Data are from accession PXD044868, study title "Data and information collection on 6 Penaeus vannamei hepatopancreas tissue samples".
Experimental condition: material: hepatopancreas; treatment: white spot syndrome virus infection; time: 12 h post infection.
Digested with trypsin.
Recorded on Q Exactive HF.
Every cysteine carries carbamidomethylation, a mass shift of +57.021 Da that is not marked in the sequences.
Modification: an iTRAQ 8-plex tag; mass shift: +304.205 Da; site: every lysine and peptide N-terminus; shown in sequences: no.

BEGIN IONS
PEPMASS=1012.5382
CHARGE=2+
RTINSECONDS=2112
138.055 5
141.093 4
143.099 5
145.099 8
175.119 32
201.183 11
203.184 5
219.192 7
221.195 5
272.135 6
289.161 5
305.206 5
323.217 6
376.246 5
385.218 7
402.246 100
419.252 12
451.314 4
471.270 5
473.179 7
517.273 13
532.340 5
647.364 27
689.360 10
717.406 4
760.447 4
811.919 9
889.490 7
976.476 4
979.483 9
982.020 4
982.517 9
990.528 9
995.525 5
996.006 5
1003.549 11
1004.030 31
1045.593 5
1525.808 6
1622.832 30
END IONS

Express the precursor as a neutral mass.
2023.062 Da, i.e. (m/z − 1.00728) × 2.

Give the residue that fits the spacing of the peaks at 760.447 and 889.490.
A gap of 129.043 fits glutamate (E), residue mass 129.043.

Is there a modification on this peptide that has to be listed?
Yes, it is modified: deamidation on N11.

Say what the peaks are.
y1 +R 175.119; y2 +N 289.161; y3 +L 402.246; y4 +N(+0.98) 517.273; y8 979.483; y11²⁺ +IER 689.360; b1 +N 419.252; b2 +L 532.340; b3 +D 647.364; b4 +I 760.447; b5 +E 889.490; b6 +R 1045.593; b11 1622.832; b11²⁺ 811.919; y2-NH3 272.135; y3-NH3 385.218; prec-NH3²⁺ 1004.030

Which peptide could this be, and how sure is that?
NLDIERPTYTN(+0.98)LNR [99%]

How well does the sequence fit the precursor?
The theoretical m/z is 1012.5393, which gives an error of -1.1 ppm.

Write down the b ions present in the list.
b1, b2, b3, b4, b5, b6 and b11.

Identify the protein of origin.
Tubulin alpha chain (C7M84_010678, A0A423T3I5), residues 215 to 228; it is shared, with other genes numbering 4.